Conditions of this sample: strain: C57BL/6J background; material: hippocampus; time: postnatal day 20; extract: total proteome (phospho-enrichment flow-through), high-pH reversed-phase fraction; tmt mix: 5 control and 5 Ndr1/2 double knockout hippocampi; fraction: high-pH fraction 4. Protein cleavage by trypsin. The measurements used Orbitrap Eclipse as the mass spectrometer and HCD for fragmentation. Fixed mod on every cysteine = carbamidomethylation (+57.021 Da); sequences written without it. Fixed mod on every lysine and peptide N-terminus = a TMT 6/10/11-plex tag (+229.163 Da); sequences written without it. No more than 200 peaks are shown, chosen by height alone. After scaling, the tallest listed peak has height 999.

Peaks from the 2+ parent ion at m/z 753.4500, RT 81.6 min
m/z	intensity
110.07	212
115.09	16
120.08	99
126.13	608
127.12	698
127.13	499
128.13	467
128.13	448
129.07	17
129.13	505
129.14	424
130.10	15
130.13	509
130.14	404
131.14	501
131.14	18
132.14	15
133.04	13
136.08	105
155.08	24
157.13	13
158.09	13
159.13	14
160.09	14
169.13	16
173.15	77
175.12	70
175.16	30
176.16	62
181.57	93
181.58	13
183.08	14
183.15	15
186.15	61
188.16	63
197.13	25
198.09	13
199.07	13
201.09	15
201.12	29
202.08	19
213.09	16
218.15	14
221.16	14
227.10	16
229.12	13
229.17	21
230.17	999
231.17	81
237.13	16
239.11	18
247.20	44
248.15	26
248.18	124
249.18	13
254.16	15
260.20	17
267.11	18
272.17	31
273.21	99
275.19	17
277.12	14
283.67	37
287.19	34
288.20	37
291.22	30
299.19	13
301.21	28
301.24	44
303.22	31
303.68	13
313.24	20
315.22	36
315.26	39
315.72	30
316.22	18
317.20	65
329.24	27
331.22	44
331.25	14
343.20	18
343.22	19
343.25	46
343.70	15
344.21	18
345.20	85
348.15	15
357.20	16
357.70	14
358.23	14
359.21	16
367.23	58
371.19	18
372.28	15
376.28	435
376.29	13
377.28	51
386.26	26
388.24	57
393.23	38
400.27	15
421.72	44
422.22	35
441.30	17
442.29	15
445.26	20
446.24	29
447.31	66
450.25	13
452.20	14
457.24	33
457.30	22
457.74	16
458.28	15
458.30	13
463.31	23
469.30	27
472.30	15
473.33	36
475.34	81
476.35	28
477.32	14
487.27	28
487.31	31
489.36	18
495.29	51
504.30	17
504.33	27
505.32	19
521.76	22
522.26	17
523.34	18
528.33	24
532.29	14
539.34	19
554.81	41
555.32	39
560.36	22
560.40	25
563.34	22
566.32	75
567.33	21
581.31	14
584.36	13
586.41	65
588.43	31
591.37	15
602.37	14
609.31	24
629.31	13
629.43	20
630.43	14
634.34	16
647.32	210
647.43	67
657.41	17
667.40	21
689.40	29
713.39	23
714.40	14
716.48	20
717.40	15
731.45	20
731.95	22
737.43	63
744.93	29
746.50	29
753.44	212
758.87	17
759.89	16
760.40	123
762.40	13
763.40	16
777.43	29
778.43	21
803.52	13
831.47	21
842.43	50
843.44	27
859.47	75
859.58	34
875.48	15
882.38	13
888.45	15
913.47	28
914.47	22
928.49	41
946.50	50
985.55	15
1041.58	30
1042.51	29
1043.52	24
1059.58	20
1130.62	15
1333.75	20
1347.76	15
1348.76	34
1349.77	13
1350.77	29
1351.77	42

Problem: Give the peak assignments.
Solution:
m/z 376.28: y1
m/z 447.31: y2
m/z 560.40: y3
m/z 647.43: y4
m/z 746.50: y5
m/z 859.58: y6
m/z 331.22: b1
m/z 445.26: b2
m/z 532.29: b3
m/z 647.32: b4
m/z 760.40: b5
m/z 859.47: b6
m/z 946.50: b7
m/z 1059.58: b8
m/z 1130.62: b9
m/z 629.31: b4-H2O
m/z 928.49: b7-H2O
m/z 1041.58: b8-H2O
m/z 303.22: a1
m/z 504.30: a3
m/z 831.47: a6
m/z 744.93: precursor-NH3++
m/z 230.17: cleaved tag
m/z 126.13: reporter
m/z 127.12: reporter
m/z 127.13: reporter
m/z 128.13: reporter
m/z 128.13: reporter
m/z 129.13: reporter
m/z 129.14: reporter
m/z 130.13: reporter
m/z 130.14: reporter
m/z 131.14: reporter
m/z 131.14: reporter
m/z 132.14: reporter M+1
m/z 231.17: cleaved tag M+1
m/z 377.28: y1 M+1

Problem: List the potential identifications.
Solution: TNSDLVSLAK (confidence 0.99)

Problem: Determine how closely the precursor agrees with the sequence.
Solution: Compared with the calculated m/z (753.4506), the error amounts to -0.8 ppm.

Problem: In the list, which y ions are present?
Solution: y1, y2, y3, y4, y5 and y6.